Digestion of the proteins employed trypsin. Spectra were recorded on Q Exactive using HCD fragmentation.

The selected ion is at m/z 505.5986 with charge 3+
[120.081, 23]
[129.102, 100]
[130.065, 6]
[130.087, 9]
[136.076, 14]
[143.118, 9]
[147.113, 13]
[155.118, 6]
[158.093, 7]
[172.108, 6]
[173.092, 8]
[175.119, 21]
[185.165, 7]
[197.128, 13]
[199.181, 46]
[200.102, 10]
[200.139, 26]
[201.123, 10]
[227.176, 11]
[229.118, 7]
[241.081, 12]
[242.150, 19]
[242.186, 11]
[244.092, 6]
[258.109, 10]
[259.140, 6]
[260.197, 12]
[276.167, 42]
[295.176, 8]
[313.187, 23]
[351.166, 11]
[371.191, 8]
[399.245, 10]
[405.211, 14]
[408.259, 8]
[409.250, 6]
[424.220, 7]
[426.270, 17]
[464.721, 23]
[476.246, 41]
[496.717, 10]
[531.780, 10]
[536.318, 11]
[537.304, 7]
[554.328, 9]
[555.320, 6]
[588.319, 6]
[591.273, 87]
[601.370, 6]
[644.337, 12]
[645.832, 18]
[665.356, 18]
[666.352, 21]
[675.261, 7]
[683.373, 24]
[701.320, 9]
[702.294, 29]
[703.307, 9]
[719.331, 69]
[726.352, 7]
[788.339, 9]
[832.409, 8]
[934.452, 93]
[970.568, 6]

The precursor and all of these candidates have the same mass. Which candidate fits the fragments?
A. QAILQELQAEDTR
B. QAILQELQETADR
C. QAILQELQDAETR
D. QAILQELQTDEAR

C, that is, QAILQELQDAETR.

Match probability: 0.99
Peak assignments: 175.119 is y1; 276.167 is y2; 405.211 is y3; 476.246 is y4; 591.273 is y5; 719.331 is y6; 832.409 is y7; 200.102 is b2; 313.187 is b3; 426.270 is b4; 554.328 is b5; 683.373 is b6; 158.093 is y1-NH3; 259.140 is y2-NH3; 701.320 is y6-H2O; 351.166 is y6-H2O(2+); 295.176 is b3-H2O; 408.259 is b4-H2O; 536.318 is b5-H2O; 537.304 is b5-NH3; 665.356 is b6-H2O; 666.352 is b6-NH3; 172.108 is a2; 199.181 is int(IL-CO); 227.176 is int(IL); 242.150 is int(LQ); 244.092 is int(QD); 258.109 is int(QE); 371.191 is int(LQE)